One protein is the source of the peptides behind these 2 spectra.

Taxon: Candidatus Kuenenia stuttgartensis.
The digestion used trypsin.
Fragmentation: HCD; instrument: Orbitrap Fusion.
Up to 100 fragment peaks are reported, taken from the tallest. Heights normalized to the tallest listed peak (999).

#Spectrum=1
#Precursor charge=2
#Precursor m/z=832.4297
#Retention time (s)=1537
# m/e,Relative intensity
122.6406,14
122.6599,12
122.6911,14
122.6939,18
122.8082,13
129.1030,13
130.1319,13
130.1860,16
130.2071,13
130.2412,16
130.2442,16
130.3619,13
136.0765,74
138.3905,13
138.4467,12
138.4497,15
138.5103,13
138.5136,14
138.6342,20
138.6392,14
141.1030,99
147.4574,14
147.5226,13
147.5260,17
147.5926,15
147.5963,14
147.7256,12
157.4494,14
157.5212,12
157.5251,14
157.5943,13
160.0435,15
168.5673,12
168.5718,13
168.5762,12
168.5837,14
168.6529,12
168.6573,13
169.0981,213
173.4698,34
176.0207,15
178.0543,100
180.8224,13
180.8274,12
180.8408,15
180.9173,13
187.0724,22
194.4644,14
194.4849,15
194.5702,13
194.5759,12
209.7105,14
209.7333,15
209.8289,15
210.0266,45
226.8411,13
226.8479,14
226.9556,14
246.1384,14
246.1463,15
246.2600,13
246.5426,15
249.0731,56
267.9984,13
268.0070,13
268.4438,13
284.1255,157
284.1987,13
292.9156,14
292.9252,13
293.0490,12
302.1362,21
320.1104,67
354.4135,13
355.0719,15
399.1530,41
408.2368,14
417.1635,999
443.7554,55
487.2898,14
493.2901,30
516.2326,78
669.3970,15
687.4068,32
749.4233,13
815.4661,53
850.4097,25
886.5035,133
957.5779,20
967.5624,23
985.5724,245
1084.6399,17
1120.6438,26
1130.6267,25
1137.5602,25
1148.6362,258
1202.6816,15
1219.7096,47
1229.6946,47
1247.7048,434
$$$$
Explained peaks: {"y2": 249.0731, "y3": 320.1104, "y4": 417.1635, "y5": 516.2326, "b5": 487.2898, "b7": 687.4068, "b8": 815.4661, "b8^2": 408.2368, "b9": 886.5035, "b9^2": 443.7554, "b10": 985.5724, "b10^2": 493.2901, "b11": 1148.6362, "b12": 1247.7048, "y4-H2O": 399.1530, "b2-NH3": 169.0981, "b7-H2O": 669.3970, "b10-H2O": 967.5624, "b11-H2O": 1130.6267, "b12-H2O": 1229.6946, "a10": 957.5779, "a11": 1120.6438, "a12": 1219.7096, "int(AD)": 187.0724, "int(PAD)": 284.1255, "Imm-Y": 136.0765}
First choice: KGSITSLQAVYVPADD
Assignment confidence: secure, 99%

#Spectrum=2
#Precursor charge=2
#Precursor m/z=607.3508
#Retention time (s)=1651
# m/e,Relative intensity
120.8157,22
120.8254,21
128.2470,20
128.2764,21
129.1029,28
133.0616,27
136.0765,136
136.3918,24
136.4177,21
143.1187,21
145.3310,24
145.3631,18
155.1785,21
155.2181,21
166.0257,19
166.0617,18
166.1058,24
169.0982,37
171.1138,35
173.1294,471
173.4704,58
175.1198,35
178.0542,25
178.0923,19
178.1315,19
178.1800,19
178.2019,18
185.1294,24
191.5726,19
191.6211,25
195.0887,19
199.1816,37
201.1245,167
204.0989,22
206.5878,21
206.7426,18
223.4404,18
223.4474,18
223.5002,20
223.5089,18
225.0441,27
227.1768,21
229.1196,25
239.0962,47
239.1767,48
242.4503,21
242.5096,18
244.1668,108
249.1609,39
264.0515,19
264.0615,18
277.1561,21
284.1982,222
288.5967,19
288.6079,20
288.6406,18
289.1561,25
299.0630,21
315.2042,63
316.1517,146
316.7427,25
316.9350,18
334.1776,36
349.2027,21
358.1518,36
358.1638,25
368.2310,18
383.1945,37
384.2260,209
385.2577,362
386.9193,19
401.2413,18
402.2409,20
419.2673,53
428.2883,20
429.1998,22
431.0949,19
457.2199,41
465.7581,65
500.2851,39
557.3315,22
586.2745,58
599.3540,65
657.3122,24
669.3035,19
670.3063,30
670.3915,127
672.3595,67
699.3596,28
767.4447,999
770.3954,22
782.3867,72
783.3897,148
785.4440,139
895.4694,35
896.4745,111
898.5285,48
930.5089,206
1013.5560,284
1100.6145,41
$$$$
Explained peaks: {"y1": 175.1198, "y3": 385.2577, "y4": 500.2851, "y5": 599.3540, "y6": 670.3915, "y7": 767.4447, "y7^2": 384.2260, "y8": 930.5089, "y8^2": 465.7581, "y10": 1100.6145, "b2": 171.1138, "b3": 284.1982, "y3-NH3": 368.2310, "a2": 143.1187, "int(PA)": 169.0982, "int(IY-CO)": 249.1609, "int(IY)": 277.1561, "int(GIY)": 334.1776, "int(PAVD)": 383.1945, "Imm-Y": 136.0765}
First choice: LGIYPAVDPLR
Assignment confidence: secure, 99%

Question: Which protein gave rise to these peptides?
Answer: ATP synthase subunit beta (atpD, Q1Q3H0, Kuenenia stuttgartiensis).

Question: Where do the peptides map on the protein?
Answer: KGSITSLQAVYVPADD (297-312), LGIYPAVDPLR (338-348).

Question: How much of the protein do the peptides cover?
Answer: 27 of 471 amino acid residues (6%).